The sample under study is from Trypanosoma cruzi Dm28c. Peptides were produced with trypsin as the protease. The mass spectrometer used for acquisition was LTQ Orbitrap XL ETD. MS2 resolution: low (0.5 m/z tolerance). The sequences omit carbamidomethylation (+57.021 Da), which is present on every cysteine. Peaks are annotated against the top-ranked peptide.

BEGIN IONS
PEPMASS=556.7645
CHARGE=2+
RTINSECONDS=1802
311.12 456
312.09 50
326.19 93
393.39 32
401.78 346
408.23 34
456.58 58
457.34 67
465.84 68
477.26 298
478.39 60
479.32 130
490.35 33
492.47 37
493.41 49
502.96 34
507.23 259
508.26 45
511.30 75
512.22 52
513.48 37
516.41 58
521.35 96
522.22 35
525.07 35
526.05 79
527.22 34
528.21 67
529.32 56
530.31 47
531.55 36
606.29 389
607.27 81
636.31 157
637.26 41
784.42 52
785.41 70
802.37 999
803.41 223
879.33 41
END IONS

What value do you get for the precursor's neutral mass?
(m/z − 1.00728) × 2 = 1111.514 Da.

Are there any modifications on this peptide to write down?
Yes; cyclisation to pyroglutamate on the N-terminus.

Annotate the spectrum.
y4 477.26, y5 606.29, y7 802.37, y7^2 401.78, y8^2 465.84, b3 311.12, b4 408.23, b5 507.23, b6 636.31, b8 879.33, y7-H2O 784.42, y7-NH3 785.41, a5 479.32, y4 isotope 478.39, b5 isotope 508.26, y5 isotope 607.27, b6 isotope 637.26, y7 isotope 803.41

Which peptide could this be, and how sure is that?
1) [Gln->pyro-Glu]-QAQPVENESK (prob. 99%)